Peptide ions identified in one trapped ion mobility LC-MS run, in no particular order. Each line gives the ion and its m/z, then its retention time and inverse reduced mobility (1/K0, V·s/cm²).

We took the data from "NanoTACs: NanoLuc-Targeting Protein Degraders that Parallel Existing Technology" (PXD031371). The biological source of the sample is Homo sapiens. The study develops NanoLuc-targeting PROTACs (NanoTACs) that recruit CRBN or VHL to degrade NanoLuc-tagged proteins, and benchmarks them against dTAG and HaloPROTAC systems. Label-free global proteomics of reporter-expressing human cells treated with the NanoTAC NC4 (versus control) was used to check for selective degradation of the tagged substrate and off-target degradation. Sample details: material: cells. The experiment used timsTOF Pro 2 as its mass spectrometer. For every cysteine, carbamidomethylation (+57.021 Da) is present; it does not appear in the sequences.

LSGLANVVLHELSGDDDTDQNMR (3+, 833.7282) RT 100.6 min; 1/K0 = 0.938
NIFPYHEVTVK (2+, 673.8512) RT 63.1 min; 1/K0 = 0.946
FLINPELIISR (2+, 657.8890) RT 101.2 min; 1/K0 = 0.965
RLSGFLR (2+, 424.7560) RT 42.2 min; 1/K0 = 0.801
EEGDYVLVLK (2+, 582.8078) RT 74.6 min; 1/K0 = 0.880
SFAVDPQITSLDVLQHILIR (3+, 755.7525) RT 111.2 min; 1/K0 = 1.017
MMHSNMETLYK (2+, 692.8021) RT 48.1 min; 1/K0 = 0.961
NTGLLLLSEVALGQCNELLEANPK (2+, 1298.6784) RT 110.4 min; 1/K0 = 1.305
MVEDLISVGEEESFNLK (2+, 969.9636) RT 99.4 min; 1/K0 = 1.129
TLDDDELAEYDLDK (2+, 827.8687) RT 81.0 min; 1/K0 = 1.035
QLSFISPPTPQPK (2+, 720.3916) RT 75.0 min; 1/K0 = 0.971
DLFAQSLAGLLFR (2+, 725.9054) RT 116.0 min; 1/K0 = 0.978
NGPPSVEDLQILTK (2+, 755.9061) RT 87.3 min; 1/K0 = 1.003
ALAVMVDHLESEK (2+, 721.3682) RT 64.4 min; 1/K0 = 1.009
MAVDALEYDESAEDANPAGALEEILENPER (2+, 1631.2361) RT 111.9 min; 1/K0 = 1.488
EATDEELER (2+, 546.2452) RT 34.3 min; 1/K0 = 0.841
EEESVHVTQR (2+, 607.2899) RT 13.1 min; 1/K0 = 0.899
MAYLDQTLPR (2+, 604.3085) RT 69.8 min; 1/K0 = 0.899
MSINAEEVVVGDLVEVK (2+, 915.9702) RT 102.1 min; 1/K0 = 1.112
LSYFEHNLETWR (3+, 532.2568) RT 77.8 min; 1/K0 = 0.809
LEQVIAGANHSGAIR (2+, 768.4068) RT 45.7 min; 1/K0 = 1.051
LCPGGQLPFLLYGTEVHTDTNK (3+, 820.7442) RT 95.7 min; 1/K0 = 1.015
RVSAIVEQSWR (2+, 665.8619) RT 52.1 min; 1/K0 = 0.937
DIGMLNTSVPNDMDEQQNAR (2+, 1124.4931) RT 82.0 min; 1/K0 = 1.188
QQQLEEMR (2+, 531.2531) RT 37.0 min; 1/K0 = 0.869
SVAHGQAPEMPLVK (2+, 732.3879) RT 51.5 min; 1/K0 = 0.991
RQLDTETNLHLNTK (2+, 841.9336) RT 43.3 min; 1/K0 = 1.056
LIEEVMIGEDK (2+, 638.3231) RT 72.6 min; 1/K0 = 0.922
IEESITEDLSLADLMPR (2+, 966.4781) RT 107.2 min; 1/K0 = 1.130
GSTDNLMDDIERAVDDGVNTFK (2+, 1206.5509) RT 112.4 min; 1/K0 = 1.252
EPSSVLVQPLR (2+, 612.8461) RT 65.1 min; 1/K0 = 0.913
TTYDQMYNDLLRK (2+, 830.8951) RT 78.0 min; 1/K0 = 1.066
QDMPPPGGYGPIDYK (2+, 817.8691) RT 70.4 min; 1/K0 = 1.024
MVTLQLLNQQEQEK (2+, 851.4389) RT 79.5 min; 1/K0 = 1.049
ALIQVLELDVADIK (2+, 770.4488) RT 108.8 min; 1/K0 = 1.066
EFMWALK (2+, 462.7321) RT 83.8 min; 1/K0 = 0.781
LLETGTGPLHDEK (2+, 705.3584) RT 47.1 min; 1/K0 = 1.012
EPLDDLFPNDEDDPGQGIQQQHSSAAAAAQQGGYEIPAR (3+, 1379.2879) RT 91.9 min; 1/K0 = 1.154
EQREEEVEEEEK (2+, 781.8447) RT 14.4 min; 1/K0 = 0.983
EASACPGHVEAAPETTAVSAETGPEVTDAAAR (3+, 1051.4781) RT 65.9 min; 1/K0 = 1.032
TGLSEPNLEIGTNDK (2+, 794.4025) RT 69.3 min; 1/K0 = 1.014
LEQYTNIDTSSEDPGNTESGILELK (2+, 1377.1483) RT 90.4 min; 1/K0 = 1.309
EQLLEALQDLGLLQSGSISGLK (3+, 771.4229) RT 114.4 min; 1/K0 = 1.013
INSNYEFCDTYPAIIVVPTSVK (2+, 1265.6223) RT 101.3 min; 1/K0 = 1.298
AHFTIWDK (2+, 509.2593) RT 54.9 min; 1/K0 = 0.817
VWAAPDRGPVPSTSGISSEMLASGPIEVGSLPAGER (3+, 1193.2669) RT 98.4 min; 1/K0 = 1.107
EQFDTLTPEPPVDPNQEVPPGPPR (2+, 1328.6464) RT 88.6 min; 1/K0 = 1.308
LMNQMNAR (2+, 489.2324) RT 34.0 min; 1/K0 = 0.812
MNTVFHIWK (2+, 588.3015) RT 72.4 min; 1/K0 = 0.898
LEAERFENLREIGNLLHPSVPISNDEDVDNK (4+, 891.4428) RT 95.2 min; 1/K0 = 0.993
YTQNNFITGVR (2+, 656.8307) RT 58.8 min; 1/K0 = 0.935
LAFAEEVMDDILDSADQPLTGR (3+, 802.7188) RT 116.8 min; 1/K0 = 0.984
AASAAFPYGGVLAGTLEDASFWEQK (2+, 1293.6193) RT 111.5 min; 1/K0 = 1.326
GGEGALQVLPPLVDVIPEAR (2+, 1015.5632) RT 108.5 min; 1/K0 = 1.168
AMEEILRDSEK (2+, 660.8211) RT 49.6 min; 1/K0 = 0.950
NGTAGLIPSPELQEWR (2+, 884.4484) RT 92.0 min; 1/K0 = 1.075
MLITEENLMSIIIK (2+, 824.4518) RT 110.1 min; 1/K0 = 1.067
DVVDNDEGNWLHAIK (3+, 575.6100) RT 82.1 min; 1/K0 = 0.864
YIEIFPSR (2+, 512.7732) RT 73.4 min; 1/K0 = 0.819
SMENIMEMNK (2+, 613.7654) RT 62.6 min; 1/K0 = 0.892
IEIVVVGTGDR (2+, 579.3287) RT 67.6 min; 1/K0 = 0.885
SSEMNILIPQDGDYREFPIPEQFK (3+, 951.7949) RT 102.5 min; 1/K0 = 1.005